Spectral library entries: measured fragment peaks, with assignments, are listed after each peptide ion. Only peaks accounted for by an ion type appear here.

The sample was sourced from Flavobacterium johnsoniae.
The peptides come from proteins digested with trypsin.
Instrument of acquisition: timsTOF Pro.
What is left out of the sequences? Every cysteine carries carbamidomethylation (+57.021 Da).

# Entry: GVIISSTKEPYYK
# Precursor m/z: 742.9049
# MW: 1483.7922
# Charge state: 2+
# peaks
258.108|13 (SST-H2O internal)
270.181|35 (b_3)
276.120|10 (SST internal)
310.177|30 (y_2)
424.184|10 (PYY internal)
551.772|47 (y_9++)
570.291|181 (y_4)
608.321|90 (y_10++)
655.857|18 (y_11-H2O++)
658.369|12 (b_7)
681.326|40 (y_5-H2O)
714.387|15 (y_12++)
915.512|30 (b_9)
928.492|75 (y_7)
1015.510|88 (y_8)
1085.531|14 (y_9-NH3)
1102.542|201 (y_9)
1175.649|37 (b_11)
1215.616|97 (y_10)
1328.689|243 (y_11)
1484.791|999 (precursor)
Estimated confidence: 99%

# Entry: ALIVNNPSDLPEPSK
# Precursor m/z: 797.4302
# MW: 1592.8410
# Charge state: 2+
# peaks
298.213|128 (b_3)
327.202|54 (IVN internal)
331.197|300 (y_3)
397.280|314 (b_4)
539.285|64 (y_5-H2O)
557.295|847 (y_5)
608.335|228 (b_6-NH3)
625.371|211 (b_6)
670.379|235 (y_6)
696.855|97 (y_13-NH3++)
752.901|54 (y_14-H2O++)
788.913|49 (precursor-NH3++)
872.435|152 (y_8)
924.480|73 (b_9)
969.492|999 (y_9)
1020.536|111 (b_10-NH3)
1037.568|122 (b_10)
1083.533|313 (y_10)
1197.560|473 (y_11)
1296.642|390 (y_12)
1409.723|285 (y_13)
Estimated confidence: 99%

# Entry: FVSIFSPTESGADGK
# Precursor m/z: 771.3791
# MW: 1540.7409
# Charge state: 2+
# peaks
219.147|135 (a_2)
247.145|131 (b_2)
261.161|22 (IF internal)
316.166|341 (b_3-H2O)
319.160|25 (y_3)
334.176|280 (b_3)
390.197|30 (y_4)
419.265|122 (a_4)
429.251|307 (b_4-H2O)
435.227|63 (SIFS internal)
447.259|224 (b_4)
474.716|21 (y_10++)
534.253|197 (y_6)
548.254|144 (y_11++)
566.333|189 (a_5)
576.318|99 (b_5-H2O)
594.329|151 (b_5)
639.307|27 (y_13-H2O++)
653.364|48 (a_6)
663.351|163 (b_6-H2O)
681.363|69 (b_6)
762.368|53 (precursor-H2O++)
764.334|76 (y_8)
843.378|50 (y_9-H2O)
861.396|999 (y_9)
930.409|33 (y_10-H2O)
948.430|863 (y_10)
1077.484|117 (y_11-H2O)
1095.497|699 (y_11)
1208.585|133 (y_12)
1295.614|506 (y_13)
1541.752|447 (precursor)
Estimated confidence: 99%

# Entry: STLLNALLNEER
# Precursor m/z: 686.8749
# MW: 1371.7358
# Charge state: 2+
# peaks
302.166|46 (b_3)
512.264|119 (b_5-NH3)
529.238|46 (y_4-H2O)
547.247|278 (y_4)
592.833|74 (y_10++)
600.334|182 (b_6)
660.323|303 (y_5)
773.415|999 (y_6)
844.453|606 (y_7)
958.497|656 (y_8)
1054.556|79 (y_9-NH3)
1071.582|63 (y_9)
Estimated confidence: 99%